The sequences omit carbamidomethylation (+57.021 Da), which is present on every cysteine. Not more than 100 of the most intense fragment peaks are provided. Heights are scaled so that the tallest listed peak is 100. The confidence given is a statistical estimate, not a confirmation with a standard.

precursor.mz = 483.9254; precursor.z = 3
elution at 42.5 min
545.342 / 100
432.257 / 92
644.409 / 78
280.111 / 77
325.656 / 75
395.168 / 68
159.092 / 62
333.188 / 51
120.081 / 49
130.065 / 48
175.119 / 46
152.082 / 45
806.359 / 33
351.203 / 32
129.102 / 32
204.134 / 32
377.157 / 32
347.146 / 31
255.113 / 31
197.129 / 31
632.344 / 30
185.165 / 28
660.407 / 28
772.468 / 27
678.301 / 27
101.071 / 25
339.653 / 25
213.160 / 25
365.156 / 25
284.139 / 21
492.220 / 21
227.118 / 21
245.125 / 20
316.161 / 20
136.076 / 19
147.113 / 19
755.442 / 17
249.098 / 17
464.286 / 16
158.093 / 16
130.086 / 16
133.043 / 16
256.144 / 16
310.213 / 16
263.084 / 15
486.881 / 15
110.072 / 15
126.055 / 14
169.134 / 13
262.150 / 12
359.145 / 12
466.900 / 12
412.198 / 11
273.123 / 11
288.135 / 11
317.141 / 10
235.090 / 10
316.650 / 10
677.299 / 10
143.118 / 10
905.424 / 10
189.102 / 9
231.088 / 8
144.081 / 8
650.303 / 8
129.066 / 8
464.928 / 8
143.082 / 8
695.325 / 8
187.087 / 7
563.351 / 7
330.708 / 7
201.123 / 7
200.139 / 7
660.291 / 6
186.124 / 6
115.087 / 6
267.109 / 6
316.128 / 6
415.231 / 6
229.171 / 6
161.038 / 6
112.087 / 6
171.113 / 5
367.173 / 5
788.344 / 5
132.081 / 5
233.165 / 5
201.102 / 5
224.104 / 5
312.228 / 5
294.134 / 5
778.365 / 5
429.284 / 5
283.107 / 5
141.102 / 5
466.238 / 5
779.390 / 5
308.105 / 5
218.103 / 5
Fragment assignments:
y(1) +R	175.119
y(2) +S	262.150
y(3) +A	333.188
y(4) +V	432.257
y(5) +L	545.342
y(6) +V	644.409
y(7) +Q	772.468
b(2) +(+42.01)-HS	267.109
b(3) +Q	395.168
b(4) +P	492.220
b(5) +W	678.301
b(5)^2+	339.653
b(6) +Q	806.359
b(7) +V	905.424
y(1)-NH3	158.093
y(2)-NH3	245.125
y(3)-NH3	316.161
y(4)-NH3	415.231
y(7)-NH3	755.442
b(2)-H2O	249.098
b(3)-H2O	377.157
b(5)-H2O	660.291
b(6)-H2O	788.344
a(1)	152.082
a(3)	367.173
a(5)	650.303
a(6)	778.365
int. VA-CO	143.118
int. VA	171.113
int. VL-CO	185.165
int. VL	213.160
int. PW-CO	256.144
int. PW	284.139
int. VLV	312.228
int. QPW	412.198
Imm-Q	101.071
Imm-H	110.072
Imm-R-NH3	112.087
Imm-W	159.092
Candidate peptides:
- (+42.01)-HSQPWQVLVASR (99%)
Modifications: acetylation on the N-terminus | Matched intensity: 52% | Organism: Homo sapiens | Residues the ladder does not order: H1-S2

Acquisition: This sample is of Homo sapiens origin. Recorded for this sample: material: ejaculated spermatozoa. Digestion was done with trypsin. The fragments were produced by HCD.